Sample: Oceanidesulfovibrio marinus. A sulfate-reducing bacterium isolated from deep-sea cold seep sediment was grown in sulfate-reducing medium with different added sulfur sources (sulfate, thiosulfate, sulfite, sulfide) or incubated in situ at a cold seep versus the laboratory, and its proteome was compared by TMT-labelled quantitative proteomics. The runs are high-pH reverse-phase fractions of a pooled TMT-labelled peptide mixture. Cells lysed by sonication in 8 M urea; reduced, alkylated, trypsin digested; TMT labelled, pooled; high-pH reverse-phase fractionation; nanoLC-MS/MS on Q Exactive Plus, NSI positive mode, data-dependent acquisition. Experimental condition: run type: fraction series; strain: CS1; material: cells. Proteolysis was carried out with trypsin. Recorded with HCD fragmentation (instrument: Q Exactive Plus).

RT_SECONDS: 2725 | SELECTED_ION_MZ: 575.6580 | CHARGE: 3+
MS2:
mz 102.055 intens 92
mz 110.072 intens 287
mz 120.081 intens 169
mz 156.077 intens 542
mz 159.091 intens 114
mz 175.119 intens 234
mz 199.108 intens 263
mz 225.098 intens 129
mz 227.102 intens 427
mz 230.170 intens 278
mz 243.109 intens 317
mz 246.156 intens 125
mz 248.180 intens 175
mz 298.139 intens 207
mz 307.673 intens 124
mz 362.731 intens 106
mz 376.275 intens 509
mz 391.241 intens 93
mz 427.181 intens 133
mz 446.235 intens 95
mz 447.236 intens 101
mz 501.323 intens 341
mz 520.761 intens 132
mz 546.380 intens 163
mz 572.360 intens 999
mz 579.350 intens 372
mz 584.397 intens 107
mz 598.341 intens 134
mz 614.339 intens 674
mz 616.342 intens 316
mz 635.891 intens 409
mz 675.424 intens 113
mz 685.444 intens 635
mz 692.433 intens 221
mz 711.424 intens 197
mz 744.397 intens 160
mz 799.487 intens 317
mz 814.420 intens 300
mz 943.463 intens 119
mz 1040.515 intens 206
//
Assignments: {"y(1)": 175.119, "y(5)": 614.339, "y(5) 2+": 307.673, "y(7)": 814.420, "y(8)": 943.463, "y(9)": 1040.515, "y(9) 2+": 520.761, "b(3)": 501.323, "b(4)": 572.360, "b(5)": 685.444, "internal PEA": 298.139, "internal PEAE": 427.181, "imm. E": 102.055, "imm. W": 159.091, "cleaved tag": 230.170}
Interpretation: [+229.1629]-TGIALPEAEPWVGR 99%
Theoretical neutral mass: 1723.9460 Da
Explained intensity: 44%
Backbone bonds with an ion: 7 of 13
Measured neutral mass: 1723.952 Da